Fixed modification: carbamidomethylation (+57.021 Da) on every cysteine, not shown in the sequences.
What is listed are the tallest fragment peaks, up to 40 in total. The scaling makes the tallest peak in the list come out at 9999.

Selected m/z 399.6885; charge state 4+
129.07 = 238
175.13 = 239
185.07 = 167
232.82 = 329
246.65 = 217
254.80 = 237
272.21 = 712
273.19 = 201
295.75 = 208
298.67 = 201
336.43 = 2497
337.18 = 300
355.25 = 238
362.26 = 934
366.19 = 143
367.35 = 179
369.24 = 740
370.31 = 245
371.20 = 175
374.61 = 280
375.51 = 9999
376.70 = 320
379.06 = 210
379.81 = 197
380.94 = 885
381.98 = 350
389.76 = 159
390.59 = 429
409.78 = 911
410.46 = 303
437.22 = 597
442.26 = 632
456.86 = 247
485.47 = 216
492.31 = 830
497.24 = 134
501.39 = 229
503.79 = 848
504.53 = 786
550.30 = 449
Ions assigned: 175.13 y1, 369.24 y3, 362.26 y6(2+), 503.79 y9(2+), 336.43 y9(3+), 550.30 b9(2+), 355.25 b3-98, 492.31 b4-98, 246.65 b4-98(2+), 501.39 b9-98(2+), 375.51 precursor-98(4+), 370.31 y3+i
Candidates, best first:
1. RDT[+79.9663]HPGEPEKPPR	0.99
Mass error: -0.3 ppm
Bond coverage: 5 of 12
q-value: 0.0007
Protein match: Myelin expression factor 2 (Myef2, Q8C854)
Protein positions: 25-37
Protein's organism: Mus musculus
Neutral mass: 1594.725 Da
Residues whose order the peaks leave open: R1-H4, P5-E7, P8-E9

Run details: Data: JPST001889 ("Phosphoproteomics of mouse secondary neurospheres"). The sample was obtained from Mus musculus. Conditions of this sample: material: secondary neurospheres (neural stem cells). Protein digestion was performed with trypsin. Run on LTQ Orbitrap. Fragment m/z values are accurate only to about 0.5.